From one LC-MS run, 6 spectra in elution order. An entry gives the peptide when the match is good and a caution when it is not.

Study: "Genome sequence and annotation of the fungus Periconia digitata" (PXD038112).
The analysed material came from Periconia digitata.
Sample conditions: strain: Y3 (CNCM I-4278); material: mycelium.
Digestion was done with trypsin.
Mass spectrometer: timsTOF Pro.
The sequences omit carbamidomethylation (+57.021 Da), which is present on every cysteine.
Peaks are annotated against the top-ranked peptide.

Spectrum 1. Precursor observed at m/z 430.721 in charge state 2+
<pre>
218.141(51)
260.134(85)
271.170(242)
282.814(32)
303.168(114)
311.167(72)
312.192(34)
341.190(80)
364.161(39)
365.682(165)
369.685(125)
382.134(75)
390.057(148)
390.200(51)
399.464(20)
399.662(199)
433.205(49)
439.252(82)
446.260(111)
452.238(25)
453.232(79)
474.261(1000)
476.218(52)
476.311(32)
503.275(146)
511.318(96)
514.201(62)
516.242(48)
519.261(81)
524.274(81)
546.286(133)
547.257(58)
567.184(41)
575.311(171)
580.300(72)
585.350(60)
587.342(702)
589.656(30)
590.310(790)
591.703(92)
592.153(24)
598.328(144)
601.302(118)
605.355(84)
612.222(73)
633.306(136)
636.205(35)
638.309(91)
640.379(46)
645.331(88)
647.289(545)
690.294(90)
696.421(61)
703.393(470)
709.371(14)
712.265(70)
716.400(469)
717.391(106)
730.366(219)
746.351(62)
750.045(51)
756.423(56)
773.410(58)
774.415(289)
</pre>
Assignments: 474.261 = y4, 587.342 = y5, 716.400 = y6, 773.410 = y7
Top hit: SGELGELR (55%)

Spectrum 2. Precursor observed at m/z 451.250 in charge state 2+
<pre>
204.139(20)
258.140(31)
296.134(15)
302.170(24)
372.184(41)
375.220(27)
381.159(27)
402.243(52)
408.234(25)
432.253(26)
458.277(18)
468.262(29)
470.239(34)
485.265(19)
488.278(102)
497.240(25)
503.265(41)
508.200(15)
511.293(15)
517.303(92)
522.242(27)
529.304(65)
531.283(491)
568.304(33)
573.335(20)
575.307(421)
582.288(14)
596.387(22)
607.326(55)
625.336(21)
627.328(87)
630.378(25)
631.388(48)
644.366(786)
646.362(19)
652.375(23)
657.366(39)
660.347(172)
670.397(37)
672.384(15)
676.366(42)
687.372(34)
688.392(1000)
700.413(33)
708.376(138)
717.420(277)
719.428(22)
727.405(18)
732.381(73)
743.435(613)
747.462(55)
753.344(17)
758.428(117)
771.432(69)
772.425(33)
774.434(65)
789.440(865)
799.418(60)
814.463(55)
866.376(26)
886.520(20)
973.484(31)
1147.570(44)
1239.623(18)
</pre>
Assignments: 402.243 = y3, 531.283 = y4, 644.366 = y5, 743.435 = y6, 814.463 = y7, 258.140 = b3, 727.405 = b7, 627.328 = y5-17
Top hit: SAVIENIR (80%)

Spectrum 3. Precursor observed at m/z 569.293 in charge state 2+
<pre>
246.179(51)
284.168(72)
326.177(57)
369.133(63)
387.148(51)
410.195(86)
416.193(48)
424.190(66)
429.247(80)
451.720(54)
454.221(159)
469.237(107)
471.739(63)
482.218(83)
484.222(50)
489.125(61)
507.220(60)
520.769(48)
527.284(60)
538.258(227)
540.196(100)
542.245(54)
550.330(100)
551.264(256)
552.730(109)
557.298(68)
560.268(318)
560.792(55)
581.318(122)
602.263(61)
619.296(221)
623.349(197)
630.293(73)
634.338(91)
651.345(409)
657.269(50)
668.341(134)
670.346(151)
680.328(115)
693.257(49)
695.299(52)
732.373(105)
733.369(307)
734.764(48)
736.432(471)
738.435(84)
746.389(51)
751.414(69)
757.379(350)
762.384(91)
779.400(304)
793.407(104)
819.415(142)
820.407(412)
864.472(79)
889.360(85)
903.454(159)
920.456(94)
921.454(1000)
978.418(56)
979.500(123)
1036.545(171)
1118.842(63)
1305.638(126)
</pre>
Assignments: 550.330 = y4, 736.432 = y6, 1036.545 = y9, 560.792 = parent-17^2
Top hit: TGDQSVIVYR (60%)
Likely co-fragmented peptide: DTTSLEEDVK [z=2] - 246.179 = y2, 619.296 = y5, 732.373 = y6, 819.415 = y7, 920.456 = y8

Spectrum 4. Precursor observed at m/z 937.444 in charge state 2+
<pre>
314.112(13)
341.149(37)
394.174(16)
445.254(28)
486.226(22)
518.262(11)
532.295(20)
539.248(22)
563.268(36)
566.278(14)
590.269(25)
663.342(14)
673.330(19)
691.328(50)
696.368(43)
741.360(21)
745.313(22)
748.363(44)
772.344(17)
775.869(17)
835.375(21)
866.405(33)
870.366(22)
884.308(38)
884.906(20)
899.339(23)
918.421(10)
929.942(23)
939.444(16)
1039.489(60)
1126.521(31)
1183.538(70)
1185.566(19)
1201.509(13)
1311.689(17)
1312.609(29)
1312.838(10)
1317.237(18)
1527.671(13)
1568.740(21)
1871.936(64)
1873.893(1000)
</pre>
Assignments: 532.295 = y5, 1039.489 = y9, 1126.521 = y10, 1183.538 = y11, 741.360 = y14^2, 1568.740 = y15, 866.405 = y16^2, 563.268 = b6, 691.328 = b7, 748.363 = b8, 835.375 = b9, 1527.671 = b15, 775.869 = y15-18^2, 673.330 = b7-18, 918.421 = b10-18, 663.342 = a7
Top hit: AAYSGLQGSTYENGQTVK (90%)

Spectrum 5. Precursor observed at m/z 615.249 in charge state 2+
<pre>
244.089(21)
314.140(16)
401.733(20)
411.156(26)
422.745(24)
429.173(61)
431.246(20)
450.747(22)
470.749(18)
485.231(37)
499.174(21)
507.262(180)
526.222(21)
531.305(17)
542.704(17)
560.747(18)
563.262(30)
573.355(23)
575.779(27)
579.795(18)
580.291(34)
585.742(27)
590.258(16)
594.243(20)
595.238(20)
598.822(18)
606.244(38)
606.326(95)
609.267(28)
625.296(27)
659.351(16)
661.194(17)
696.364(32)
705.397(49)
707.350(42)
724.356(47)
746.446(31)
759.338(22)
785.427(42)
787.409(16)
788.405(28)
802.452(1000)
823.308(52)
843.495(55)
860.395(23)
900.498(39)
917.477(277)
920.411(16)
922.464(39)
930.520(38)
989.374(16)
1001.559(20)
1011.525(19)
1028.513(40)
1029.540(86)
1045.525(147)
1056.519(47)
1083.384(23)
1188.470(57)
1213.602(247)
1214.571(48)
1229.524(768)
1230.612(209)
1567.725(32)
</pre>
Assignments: none
Top hit: no reliable match

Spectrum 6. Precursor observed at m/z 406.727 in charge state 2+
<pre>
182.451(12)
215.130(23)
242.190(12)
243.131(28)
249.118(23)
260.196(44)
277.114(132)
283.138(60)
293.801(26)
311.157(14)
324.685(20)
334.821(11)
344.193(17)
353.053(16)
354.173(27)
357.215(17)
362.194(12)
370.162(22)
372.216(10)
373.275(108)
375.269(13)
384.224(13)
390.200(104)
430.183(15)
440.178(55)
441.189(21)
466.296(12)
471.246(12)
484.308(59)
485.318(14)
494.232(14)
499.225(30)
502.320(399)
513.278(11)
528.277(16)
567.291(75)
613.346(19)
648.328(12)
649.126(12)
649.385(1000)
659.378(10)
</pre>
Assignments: none
Top hit: no reliable match